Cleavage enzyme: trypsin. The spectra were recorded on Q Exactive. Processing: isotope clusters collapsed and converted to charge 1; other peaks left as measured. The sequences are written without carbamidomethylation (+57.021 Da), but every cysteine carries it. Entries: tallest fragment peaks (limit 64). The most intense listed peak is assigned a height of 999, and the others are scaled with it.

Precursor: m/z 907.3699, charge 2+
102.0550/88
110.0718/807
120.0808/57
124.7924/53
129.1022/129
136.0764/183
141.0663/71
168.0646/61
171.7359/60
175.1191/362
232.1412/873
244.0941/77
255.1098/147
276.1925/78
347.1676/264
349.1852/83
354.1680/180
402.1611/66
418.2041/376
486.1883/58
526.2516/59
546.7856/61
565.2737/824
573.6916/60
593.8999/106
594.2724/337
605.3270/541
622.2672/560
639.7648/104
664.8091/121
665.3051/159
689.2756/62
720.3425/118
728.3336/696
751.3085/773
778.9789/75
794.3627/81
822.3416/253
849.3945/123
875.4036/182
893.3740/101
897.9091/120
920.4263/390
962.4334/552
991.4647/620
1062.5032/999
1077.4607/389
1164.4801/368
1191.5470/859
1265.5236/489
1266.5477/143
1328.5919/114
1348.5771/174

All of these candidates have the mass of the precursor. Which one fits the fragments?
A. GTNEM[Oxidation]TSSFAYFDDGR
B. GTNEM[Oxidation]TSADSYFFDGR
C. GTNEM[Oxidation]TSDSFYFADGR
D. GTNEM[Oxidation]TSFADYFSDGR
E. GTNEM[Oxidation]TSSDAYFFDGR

C: GTNEM[Oxidation]TSDSFYFADGR. Match counts for b and y ions: 7 for A, 7 for B, 12 for C, 7 for D and 8 for E.

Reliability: secure, 99%
Interpreted peaks:
175.12,y1
232.14,y2
347.17,y3
418.20,y4
565.27,y5
728.33,y6
875.40,y7
962.43,y8
1077.46,y9
1164.48,y10
1265.52,y11
402.16,b4
1348.58,y12-CH4SO
141.07,b2-H2O
255.11,b3-H2O
244.09,internal NE
102.06,imm E
120.08,imm F
136.08,imm Y